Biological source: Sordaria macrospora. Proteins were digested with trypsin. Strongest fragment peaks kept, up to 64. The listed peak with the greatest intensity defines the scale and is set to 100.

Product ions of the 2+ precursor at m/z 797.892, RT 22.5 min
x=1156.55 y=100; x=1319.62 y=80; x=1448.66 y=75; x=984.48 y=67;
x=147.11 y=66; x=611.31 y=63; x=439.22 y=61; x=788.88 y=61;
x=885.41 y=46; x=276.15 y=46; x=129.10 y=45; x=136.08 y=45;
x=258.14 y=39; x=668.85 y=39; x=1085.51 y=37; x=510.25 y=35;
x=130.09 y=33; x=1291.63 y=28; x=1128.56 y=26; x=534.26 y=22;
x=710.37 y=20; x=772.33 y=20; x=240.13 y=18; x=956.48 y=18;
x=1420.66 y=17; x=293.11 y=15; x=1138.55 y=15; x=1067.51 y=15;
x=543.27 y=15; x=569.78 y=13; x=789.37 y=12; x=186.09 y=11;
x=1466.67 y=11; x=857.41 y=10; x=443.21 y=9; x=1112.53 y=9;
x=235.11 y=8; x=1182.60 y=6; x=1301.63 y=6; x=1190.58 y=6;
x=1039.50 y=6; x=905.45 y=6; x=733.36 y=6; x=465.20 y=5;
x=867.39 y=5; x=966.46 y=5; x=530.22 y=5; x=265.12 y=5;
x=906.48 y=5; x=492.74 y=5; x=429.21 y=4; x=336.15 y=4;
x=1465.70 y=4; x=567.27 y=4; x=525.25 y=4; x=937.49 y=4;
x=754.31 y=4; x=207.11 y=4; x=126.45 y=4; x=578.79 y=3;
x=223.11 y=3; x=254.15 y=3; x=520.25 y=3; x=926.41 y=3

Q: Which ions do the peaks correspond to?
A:
147.11: y1 +K
276.15: y2 +E
439.22: y3 +Y
510.25: y4 +A
611.31: y5 +T
710.37: y6 +V
937.49: y8 +NI
668.85: y11^2 +DRQ
1465.70: y12 +E
733.36: y12^2
530.22: b4
772.33: b6 +QN
885.41: b7 +I
443.21: b7^2
984.48: b8 +V
492.74: b8^2
1085.51: b9 +T
543.27: b9^2
1156.55: b10 +A
578.79: b10^2
1319.62: b11 +Y
1448.66: b12 +E
129.10: y1-H2O
130.09: y1-NH3
258.14: y2-H2O
754.31: b6-H2O
867.39: b7-H2O
966.46: b8-H2O
1067.51: b9-H2O
534.26: b9-H2O^2
1138.55: b10-H2O
569.78: b10-H2O^2
857.41: a7
956.48: a8
1128.56: a10
1291.63: a11
788.88: prec-H2O^2
789.37: prec-NH3^2
207.11: AY-CO internal
235.11: AY internal
265.12: YE-CO internal
293.11: YE internal
336.15: TAY internal
465.20: TAYE internal
136.08: imm. Y

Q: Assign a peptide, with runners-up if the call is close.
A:
- EEDRQNIVTAYEK | 99%

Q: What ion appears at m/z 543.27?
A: m/z 543.27 = b9^2; the first 9 residues (EEDRQNIVT), charge 2+.

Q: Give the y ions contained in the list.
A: y1, y2, y3, y4, y5, y6, y8, y11 and y12.

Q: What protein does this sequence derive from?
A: Histidine kinase group protein (SMACR_02891, A0A8S8ZH53), residues 661 to 673.